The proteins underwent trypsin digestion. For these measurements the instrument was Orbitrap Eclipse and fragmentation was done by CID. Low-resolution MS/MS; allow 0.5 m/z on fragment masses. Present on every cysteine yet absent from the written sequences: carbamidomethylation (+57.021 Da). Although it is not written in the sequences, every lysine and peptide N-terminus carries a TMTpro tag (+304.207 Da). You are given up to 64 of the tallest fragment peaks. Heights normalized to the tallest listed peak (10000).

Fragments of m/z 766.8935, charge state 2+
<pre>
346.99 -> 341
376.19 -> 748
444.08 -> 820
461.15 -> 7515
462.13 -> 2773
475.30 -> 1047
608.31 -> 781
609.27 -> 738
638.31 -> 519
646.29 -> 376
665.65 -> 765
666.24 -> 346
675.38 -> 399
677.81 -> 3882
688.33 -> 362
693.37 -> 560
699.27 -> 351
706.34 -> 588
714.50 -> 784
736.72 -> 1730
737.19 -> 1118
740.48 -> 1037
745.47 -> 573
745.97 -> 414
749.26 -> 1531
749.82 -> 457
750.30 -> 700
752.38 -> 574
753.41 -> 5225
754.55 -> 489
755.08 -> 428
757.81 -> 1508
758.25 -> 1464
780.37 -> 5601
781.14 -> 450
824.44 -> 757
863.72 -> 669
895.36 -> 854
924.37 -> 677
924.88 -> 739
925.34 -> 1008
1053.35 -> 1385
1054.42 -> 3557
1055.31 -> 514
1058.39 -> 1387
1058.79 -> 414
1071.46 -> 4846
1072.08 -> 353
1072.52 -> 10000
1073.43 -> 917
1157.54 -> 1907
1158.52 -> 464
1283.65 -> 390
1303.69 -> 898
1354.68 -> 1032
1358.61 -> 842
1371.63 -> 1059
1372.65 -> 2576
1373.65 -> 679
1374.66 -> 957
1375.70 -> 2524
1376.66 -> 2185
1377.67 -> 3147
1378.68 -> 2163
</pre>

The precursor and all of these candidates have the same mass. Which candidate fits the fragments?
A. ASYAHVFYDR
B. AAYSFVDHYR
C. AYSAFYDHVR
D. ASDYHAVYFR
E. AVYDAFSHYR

E, AVYDAFSHYR. b and y ions that find a matching peak: 4 for A, 6 for B, 3 for C, 4 for D and 10 for E.

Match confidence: very strong, 99%
Fragment ions: 780.37 is y_6, 895.36 is y_7, 1058.39 is y_8, 1157.54 is y_9, 376.19 is b_1, 638.31 is b_3, 753.41 is b_4, 824.44 is b_5, 1358.61 is b_9, 475.30 is b_2 or y_3, 757.81 is precursor-H2O++, 754.55 is b_4 13C, 1158.52 is y_9 13C